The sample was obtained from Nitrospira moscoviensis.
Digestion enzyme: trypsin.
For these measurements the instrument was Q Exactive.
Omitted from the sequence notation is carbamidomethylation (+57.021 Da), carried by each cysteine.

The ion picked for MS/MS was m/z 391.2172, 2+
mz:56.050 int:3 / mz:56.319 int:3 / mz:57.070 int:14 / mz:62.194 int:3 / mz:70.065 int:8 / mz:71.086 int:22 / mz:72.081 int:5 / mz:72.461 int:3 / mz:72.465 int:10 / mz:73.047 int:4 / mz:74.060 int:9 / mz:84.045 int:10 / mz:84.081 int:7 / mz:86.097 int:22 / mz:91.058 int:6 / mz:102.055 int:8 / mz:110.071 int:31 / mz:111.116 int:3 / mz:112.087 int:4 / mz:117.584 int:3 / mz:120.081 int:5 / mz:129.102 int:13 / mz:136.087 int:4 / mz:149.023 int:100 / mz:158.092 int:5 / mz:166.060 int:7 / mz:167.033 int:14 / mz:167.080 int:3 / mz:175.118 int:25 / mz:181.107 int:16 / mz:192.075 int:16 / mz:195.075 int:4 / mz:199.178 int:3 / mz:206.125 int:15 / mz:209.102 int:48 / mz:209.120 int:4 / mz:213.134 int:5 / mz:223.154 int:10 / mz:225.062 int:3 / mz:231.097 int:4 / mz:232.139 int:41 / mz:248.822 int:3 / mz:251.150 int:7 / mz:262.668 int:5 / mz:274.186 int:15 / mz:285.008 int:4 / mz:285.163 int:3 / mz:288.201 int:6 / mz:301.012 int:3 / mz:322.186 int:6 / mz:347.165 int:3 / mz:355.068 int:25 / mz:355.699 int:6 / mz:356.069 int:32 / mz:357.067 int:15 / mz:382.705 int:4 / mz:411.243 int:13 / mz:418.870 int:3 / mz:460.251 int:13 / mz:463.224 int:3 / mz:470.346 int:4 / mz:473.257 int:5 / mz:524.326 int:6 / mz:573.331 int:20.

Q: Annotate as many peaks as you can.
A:
175.118	y(1)
232.139	y(2)
347.165	y(3)
460.251	y(4)
573.331	y(5)
355.699	y(6)++
209.102	b(2)
322.186	b(3)
158.092	y(1)-NH3
181.107	a(2)
382.705	precursor-NH3++
86.097	immonium L/I
110.071	immonium H
112.087	immonium R-NH3

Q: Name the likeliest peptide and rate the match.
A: AHIIDGR
How sure: near certain

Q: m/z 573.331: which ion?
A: m/z 573.331 is labelled y(5), which refers to the last 5 residues (IIDGR), charge 1+.

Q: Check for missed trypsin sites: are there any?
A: None present.

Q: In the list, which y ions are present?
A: y1, y2, y3, y4, y5 and y6.

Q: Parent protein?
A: Acetylglutamate kinase (argB, A0A0K2G6U8), residues 271 to 277.